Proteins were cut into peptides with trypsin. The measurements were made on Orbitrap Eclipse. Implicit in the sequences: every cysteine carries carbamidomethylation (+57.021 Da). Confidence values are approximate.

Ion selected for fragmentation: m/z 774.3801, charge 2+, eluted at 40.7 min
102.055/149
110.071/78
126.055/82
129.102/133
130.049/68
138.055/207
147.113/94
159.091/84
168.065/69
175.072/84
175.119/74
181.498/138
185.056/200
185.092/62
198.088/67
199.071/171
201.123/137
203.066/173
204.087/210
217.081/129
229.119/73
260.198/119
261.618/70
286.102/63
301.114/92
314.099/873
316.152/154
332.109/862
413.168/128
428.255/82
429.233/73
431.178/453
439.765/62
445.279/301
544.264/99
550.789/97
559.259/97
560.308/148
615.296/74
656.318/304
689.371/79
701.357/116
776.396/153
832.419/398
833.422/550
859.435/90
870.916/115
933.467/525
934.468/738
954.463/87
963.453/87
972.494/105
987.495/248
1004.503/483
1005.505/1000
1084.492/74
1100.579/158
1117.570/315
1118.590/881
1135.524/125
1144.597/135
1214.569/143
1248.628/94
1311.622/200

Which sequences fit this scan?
{"DSEVLATGSQDGQLK": "near certain, 99%"}

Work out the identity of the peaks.
102.055 (imm. E), 129.102 (y1-H2O), 147.113 (y1), 175.072 (a2), 185.056 (b2-H2O), 199.071 (internal-SE-H2O), 201.123 (internal-EV-CO), 203.066 (b2), 217.081 (internal-SE), 229.119 (internal-EV), 260.198 (y2), 301.114 (internal-QDG), 314.099 (b3-H2O), 316.152 (internal-SEV), 332.109 (b3), 413.168 (b4-H2O), 428.255 (y4-NH3), 429.233 (internal-SEVL), 431.178 (b4), 445.279 (y4), 544.264 (b5), 550.789 (y11-NH3 2+), 560.308 (y5), 615.296 (b6), 832.419 (y8), 933.467 (y9), 1004.503 (y10)

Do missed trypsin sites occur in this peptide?
None were missed.

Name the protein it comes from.
WD40 repeat-containing protein SMU1 (TGME49_290850, A0A125YRT3), residues 276 to 290.

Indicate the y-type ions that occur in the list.
y1, y2, y4, y5, y8, y9 and y10.